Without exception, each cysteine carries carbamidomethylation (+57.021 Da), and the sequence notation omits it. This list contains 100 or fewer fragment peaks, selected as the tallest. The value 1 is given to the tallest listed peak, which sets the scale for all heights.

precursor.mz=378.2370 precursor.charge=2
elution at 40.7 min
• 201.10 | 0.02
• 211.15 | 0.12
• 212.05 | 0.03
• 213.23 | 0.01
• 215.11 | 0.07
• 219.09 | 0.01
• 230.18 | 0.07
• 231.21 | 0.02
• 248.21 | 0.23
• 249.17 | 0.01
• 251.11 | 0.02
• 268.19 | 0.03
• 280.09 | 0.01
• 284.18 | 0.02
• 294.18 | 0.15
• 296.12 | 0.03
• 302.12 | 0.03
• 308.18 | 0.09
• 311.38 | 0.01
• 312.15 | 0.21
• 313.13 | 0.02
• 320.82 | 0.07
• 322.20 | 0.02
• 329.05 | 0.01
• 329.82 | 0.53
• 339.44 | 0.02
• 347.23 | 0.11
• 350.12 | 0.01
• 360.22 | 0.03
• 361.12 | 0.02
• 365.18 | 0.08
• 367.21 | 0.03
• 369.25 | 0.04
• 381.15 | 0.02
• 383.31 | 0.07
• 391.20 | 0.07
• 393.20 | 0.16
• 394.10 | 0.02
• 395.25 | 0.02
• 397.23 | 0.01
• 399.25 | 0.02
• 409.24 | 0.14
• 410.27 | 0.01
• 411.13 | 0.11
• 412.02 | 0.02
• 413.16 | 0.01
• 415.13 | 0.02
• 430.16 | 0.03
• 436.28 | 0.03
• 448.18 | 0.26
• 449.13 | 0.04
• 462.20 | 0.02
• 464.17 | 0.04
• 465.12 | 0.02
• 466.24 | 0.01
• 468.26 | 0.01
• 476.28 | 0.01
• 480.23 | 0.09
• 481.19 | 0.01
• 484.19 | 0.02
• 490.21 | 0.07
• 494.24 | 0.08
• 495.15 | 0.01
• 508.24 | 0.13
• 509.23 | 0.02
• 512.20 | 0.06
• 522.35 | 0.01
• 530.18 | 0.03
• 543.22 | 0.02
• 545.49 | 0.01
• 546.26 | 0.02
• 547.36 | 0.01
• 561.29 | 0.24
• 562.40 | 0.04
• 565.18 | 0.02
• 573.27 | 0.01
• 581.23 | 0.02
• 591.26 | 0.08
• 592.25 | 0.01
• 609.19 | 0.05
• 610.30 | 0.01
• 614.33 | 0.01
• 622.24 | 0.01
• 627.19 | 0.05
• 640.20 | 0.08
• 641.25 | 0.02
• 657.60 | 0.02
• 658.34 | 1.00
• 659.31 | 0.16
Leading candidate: PPLTVTK
Probability correct: 99%
Close rivals: n/a
Modified residues: none | Monoisotopic mass: 754.4589 Da | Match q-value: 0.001 | Source protein: Acetylornithine aminotransferase (argD, P36839) | Protein's organism: Bacillus subtilis | Observed mass: 754.459 Da
Labelled peaks: y2+ 248.21, b3+ 308.18, y6++ 329.82, y3+ 347.23, b4-H2O+ 391.20, b4+ 409.24, b4+ M+1 410.27, y4+ 448.18, y4+ M+1 449.13, a5+ 480.23, b5+ 508.24, b5+ M+1 509.23, y5+ 561.29, y5+ M+1 562.40, y6+ 658.34, y6+ M+1 659.31

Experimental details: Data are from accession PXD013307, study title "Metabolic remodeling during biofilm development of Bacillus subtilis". Organism of origin: Bacillus subtilis subsp. subtilis NCIB 3610 = ATCC 6051 = DSM 10. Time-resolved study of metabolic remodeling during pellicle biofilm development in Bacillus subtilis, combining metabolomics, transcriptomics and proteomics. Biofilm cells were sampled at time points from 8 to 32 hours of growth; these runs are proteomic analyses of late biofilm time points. Sample conditions: strain: NCIB 3610; material: pellicle biofilm cells; time: 28 h. The digesting enzyme was trypsin. The data were collected using HCD fragmentation. The fragment scans are low resolution (about ±0.5 m/z).